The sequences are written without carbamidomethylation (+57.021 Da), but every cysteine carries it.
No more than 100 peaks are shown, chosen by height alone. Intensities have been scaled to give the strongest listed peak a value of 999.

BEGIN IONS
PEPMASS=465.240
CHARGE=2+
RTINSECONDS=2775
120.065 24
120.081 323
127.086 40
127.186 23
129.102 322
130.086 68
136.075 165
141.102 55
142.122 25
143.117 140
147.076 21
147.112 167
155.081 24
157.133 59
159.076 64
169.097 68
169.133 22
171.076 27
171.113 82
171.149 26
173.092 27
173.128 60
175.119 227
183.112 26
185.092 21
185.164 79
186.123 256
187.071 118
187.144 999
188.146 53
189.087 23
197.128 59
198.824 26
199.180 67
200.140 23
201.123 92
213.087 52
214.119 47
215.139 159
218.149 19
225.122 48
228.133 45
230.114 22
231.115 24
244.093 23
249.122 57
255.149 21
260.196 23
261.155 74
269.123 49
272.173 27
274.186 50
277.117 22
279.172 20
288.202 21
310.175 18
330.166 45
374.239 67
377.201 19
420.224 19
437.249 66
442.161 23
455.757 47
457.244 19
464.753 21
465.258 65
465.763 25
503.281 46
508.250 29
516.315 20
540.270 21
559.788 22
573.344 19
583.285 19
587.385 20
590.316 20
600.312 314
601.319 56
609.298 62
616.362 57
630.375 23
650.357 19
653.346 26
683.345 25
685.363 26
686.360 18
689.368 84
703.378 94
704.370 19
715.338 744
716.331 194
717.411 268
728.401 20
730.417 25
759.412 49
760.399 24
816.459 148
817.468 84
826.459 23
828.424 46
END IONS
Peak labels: 175.12 y1 +R, 274.19 y2 +V, 437.25 y3 +Y, 600.31 y4 +Y, 715.34 y5 +D, 828.42 y6 +L, 215.14 b2 +TL, 330.17 b3 +D, 420.22 y3-NH3, 583.29 y4-NH3, 197.13 b2-H2O, 187.14 a2, 442.16 DYY internal, 136.08 immonium Y, 188.15 a2 13C, 601.32 y4 13C
Proposed peptide: TLDYYVR
Conf.: 0.99
PTMs: none; Intensity explained: 39%; Cleavages seen: 6 of 6; Precursor neutral mass: 928.465 Da; Cleavage: one end was not made by the enzyme; Order not shown by the fragments: none

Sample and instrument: Protein cleavage by trypsin. Tandem mass spectra were obtained by HCD.